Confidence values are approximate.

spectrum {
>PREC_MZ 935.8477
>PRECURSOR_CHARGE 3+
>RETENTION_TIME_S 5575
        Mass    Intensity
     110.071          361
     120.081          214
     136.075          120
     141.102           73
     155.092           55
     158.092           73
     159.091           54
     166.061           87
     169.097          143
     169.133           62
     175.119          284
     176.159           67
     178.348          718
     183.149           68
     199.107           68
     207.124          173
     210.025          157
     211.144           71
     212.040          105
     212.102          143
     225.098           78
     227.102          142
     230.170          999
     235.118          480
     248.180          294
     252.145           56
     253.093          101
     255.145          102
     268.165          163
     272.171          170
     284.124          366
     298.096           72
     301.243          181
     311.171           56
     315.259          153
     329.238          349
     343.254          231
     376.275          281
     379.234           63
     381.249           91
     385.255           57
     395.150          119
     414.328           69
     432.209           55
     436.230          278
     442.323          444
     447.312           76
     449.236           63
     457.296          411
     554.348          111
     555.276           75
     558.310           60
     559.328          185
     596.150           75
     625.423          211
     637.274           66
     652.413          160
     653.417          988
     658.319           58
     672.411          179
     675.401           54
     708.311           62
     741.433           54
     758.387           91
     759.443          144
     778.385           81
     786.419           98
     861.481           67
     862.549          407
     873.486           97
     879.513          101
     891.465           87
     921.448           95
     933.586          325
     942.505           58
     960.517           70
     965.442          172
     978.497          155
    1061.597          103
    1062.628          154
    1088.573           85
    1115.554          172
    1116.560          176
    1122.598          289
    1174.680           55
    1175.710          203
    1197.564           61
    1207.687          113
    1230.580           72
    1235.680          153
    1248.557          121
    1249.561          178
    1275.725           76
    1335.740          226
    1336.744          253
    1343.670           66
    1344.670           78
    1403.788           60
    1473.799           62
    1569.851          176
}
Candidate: (tmt)-LSELSNSQQSVQTLSLWLIHHR (99%)
Modified residues: a TMT 6/10/11-plex tag on the N-terminus; Theoretical neutral mass: 2804.5136 Da; Explained intensity: 22%; Bonds covered: 15 of 21; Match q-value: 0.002; Precursor neutral mass: 2804.521 Da; Order not shown by the fragments: S2-E3, Q9-V11, S15-L16
Marked peaks: imm. H (110.071), y1-NH3 (158.092), imm. W (159.091), y1 (175.119), whole tag (230.170), a1 (315.259), b1 (343.254), y3-NH3 (432.209), y3 (449.236), b3 (559.328), b4 (672.411), y5 (675.401), b5-H2O (741.433), b5 (759.443), y6 (861.481), b6 (873.486), b7-H2O (942.505), b7 (960.517), y8 (1061.597), b8 (1088.573), y9 (1174.680), y10 (1275.725), y11 (1403.788)
Further peaks fit a co-eluting peptide: (tmt)-VLPNPEGEGLPHC(cam)LEAPLPAVLPR, 3+, precursor 935.51. Ions: y2 (272.171), y3 (385.255), b2 (442.323), y6 (652.413), b4 (653.417), y8 (862.549), b6 (879.513), y9 (933.586), y10 (1062.628), b9 (1122.598), y11 (1175.710), b10 (1235.680), y12 (1335.740), y14 (1569.851)

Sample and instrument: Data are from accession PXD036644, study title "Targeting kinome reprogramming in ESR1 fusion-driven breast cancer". Organisms in this study: Homo sapiens and Mus musculus. Sample details: material: patient-derived xenograft tumor; clinical group: ER-positive breast cancer; fraction: 04. The digest was prepared with trypsin. Fragment spectra were generated by HCD and measured on LTQ Orbitrap.